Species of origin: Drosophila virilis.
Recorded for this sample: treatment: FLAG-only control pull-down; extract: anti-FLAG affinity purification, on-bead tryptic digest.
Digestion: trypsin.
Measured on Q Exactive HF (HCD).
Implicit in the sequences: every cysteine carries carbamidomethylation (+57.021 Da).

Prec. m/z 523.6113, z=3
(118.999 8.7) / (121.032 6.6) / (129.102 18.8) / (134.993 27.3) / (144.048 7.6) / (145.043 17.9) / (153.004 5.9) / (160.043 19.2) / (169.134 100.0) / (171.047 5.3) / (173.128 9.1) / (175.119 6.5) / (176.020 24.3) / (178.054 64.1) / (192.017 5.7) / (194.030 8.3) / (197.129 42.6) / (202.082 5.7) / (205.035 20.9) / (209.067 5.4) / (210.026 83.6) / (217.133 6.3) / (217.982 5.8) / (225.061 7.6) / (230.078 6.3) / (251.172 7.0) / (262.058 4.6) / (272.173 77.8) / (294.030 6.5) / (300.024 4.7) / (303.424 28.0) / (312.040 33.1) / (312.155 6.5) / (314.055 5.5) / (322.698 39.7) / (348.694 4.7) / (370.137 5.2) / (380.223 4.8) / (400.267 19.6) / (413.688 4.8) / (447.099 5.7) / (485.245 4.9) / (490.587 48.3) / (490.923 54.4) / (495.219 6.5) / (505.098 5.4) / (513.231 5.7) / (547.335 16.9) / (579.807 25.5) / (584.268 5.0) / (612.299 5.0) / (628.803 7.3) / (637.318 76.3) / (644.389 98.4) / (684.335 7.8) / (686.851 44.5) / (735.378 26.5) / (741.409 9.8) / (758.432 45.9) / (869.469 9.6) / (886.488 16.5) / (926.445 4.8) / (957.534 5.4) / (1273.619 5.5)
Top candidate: VPVDNSAQNPFKPR
Est. probability: 99%
PTMs: none; Molecular formula: C69H109N21O21; Monoisotopic mass: 1567.8107 Da; Error: +0.9 ppm; Intensity explained: 62%; Bonds covered: 12 of 13; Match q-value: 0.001; Organism: Drosophila virilis; Residues whose order the peaks leave open: N5-S6
Fragment annotation:
a2+	169.13
y5+	644.39
y2+	272.17
y11++	637.32
y13+++ M+1	490.92
y13+++	490.59
y6+	758.43
y12++	686.85
b2+	197.13
y5++	322.70
y13++	735.38
y10++	579.81
y3+	400.27
y4+	547.34
y7+	886.49
y6-NH3+	741.41
y7-NH3+	869.47
y11-NH3++	628.80
y1+	175.12
internal PVD	312.16
internal DN	230.08
internal PVDNS	513.23
internal NS	202.08
y11+	1273.62
y8+	957.53
internal PVDNSA	584.27
b6+	612.30